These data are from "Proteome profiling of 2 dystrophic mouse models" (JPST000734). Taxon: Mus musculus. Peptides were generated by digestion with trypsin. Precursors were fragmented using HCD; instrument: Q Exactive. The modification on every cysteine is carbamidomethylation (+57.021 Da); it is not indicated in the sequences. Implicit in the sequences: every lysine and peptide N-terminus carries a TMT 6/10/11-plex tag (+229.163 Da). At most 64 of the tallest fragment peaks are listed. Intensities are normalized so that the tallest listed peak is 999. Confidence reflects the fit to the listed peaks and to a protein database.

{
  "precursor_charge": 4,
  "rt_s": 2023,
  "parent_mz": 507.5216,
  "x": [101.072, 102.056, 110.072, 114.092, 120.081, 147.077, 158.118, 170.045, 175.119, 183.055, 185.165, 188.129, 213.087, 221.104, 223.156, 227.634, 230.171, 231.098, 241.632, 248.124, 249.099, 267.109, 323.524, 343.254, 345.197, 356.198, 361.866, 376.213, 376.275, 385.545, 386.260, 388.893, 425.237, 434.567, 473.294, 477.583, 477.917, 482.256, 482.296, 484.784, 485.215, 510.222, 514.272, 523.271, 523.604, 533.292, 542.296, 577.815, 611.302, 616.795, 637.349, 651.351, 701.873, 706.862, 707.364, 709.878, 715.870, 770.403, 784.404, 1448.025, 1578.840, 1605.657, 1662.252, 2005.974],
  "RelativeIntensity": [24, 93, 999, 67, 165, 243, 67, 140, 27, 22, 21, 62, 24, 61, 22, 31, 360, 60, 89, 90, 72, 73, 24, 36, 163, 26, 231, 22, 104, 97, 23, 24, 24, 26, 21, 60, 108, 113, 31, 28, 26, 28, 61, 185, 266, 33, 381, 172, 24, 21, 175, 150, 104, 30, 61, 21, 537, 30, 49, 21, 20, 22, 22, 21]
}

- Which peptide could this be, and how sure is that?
  1. DHEKDAFEHIVTQ [0.99]

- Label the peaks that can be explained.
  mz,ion
101.07,Q immonium
102.06,E immonium
110.07,H immonium
120.08,F immonium
147.08,y1
230.17,whole tag
231.10,y2-NH3
241.63,b2++
248.12,y2
249.10,internal HE-H2O
267.11,internal HE
323.52,b4+++
345.20,b1
361.87,b5+++
385.55,b6+++
434.57,b7+++
473.29,internal KD
477.58,b8+++
482.26,b2
484.78,b4++
485.22,internal AFEH
523.27,b9+++
523.60,b9+++ M+1
533.29,b5-H2O++
542.30,b5++
577.82,b6++
611.30,b3
651.35,b7++
706.86,b8-H2O++
715.87,b8++
784.40,b9++